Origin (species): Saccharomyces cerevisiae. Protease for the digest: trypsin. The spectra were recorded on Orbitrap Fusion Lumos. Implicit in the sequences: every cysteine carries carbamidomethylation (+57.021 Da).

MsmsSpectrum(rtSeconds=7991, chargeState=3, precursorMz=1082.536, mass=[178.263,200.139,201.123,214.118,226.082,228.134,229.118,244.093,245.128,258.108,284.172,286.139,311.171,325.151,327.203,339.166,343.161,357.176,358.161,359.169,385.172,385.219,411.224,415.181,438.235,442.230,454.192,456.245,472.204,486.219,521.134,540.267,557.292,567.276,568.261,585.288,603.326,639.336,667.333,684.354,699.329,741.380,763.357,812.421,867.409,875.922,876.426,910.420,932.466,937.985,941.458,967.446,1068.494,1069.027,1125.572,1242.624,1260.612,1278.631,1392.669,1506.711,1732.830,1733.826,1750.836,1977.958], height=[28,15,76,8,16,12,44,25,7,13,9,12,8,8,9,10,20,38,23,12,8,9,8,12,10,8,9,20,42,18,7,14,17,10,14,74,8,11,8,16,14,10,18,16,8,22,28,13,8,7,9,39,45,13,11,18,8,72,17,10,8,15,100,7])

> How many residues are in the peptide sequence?
Peptide length = 29 residues.

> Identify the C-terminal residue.
K (lysine).

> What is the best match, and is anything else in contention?
DIENLVADAVEVNIPFNNPITGFCAFTHK, secure

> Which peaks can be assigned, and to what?
int. NL-CO 200.139
a2 201.123
int. VN 214.118
int. EN-H2O 226.082
int. NL 228.134
b2 229.118
int. EN 244.093
int. PF 245.128
int. ADA 258.108
y2 284.172
int. VAD 286.139
int. EVN-H2O 325.151
int. NLV 327.203
int. IEN-H2O 339.166
int. EVN 343.161
int. IEN 357.176
b3 358.161
int. PFN 359.169
y3 385.219
int. DAVE 415.181
int. VEVN 442.230
b4-H2O 454.192
int. ENLV 456.245
b4 472.204
a5 557.292
b5-H2O 567.276
b5-NH3 568.261
b5 585.288
y5 603.326
b6-NH3 667.333
b6 684.354
y6 763.357
y15-NH3^2 867.409
y15^2 875.922
y15^2 13C 876.426
y7 910.420
y16^2 932.466
b9 941.458
y8 967.446
y9 1068.494
y11-H2O 1260.612
y11 1278.631
y12 1392.669
y13 1506.711
y15-H2O 1732.830
y15-H2O 13C 1733.826
y15 1750.836
y17 1977.958

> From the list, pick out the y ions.
y2, y3, y5, y6, y7, y8, y9, y11, y12, y13, y15, y16 and y17.

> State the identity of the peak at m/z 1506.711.
m/z 1506.711, ion y13, the last 13 residues (NNPITGFCAFTHK), charge 1+.

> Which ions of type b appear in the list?
b2, b3, b4, b5, b6 and b9.

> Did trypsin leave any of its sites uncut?
There are none.